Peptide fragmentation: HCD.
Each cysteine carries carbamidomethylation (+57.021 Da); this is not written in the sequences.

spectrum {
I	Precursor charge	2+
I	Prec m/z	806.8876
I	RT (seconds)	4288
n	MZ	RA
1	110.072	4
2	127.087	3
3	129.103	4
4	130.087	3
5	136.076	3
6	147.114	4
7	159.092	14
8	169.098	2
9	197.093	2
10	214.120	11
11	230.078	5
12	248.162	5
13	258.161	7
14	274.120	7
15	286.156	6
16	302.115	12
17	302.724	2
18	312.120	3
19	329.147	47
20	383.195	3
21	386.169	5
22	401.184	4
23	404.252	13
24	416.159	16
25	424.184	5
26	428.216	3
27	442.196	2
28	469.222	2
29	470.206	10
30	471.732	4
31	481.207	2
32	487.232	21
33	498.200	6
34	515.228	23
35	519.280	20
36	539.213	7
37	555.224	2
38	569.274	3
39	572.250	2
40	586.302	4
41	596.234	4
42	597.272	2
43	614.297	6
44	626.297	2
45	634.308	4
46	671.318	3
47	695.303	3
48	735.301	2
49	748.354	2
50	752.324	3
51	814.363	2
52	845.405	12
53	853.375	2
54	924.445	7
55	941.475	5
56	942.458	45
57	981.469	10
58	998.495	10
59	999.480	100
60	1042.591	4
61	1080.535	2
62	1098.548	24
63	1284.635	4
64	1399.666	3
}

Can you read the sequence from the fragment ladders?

With a charge of 2+, the precursor at m/z 806.8876 amounts to 1611.761 Da as a neutral molecule.

Reading the y ions from the C-terminus, with water plus a proton (19.018) as the start:
y1 147.114: +128.096 = K
y2 248.162: +101.048 = T
y(n) 404.252: +156.090 = a mass that would fit R, or G + V
y(n) 519.280: +115.028 = a mass that would fit D
y(n) 634.308: +115.028 = D
y(n) 748.354: +114.046 = N
y(n) 845.405: +97.051 = P
y(n) 942.458: +97.053 = P
y(n) 999.480: +57.022 = G
y(n) 1098.548: +99.068 = V
y(n) 1284.635: +186.087 = W
y(n) 1399.666: +115.031 = D
How far from the last y ion to MH+? 213.10 = a mass that would fit N + V

Here is the b series, read from the N-terminus and starting from a proton (1.007):
b2 214.120: +213.113 = a mass that would fit G + R, or N + V
b3 329.147: +115.027 = D
b4 515.228: +186.081 = W
b5 614.297: +99.069 = V
b6 671.318: +57.021 = G

These steps get as far as [213.113]DWVGPPND[115.028][156.090]TK, leaving the gaps open.

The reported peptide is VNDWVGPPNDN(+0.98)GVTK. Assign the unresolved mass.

VN accounts for the 213.113 gap (calc. 213.111).
N(+0.98) accounts for the 115.028 gap (calc. 115.027).
GV accounts for the 156.090 gap (calc. 156.090).
Calculated mass 1611.753 Da; observed 1611.761 Da.

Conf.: confident
Marked peaks:
129.103  y1-H2O
130.087  y1-NH3
147.114  y1
159.092  imm. W
197.093  b2-NH3
214.120  b2
230.078  internal ND
248.162  y2
258.161  internal WV-CO
274.120  internal DW-CO
286.156  internal WV
302.115  internal DW
312.120  b3-NH3
329.147  b3
401.184  internal DWV
404.252  y4
416.159  internal NDW
424.184  internal PPND
471.732  y9++
487.232  a4
498.200  b4-NH3
515.228  b4
519.280  y5
539.213  internal PPNDN(+0.98)
586.302  a5
596.234  internal PPNDN(+0.98)G
597.272  b5-NH3
614.297  b5
634.308  y6
671.318  b6
748.354  y7
845.405  y8
924.445  y9-H2O
942.458  y9
981.469  y10-H2O
999.480  y10
1080.535  y11-H2O
1098.548  y11
1284.635  y12
1399.666  y13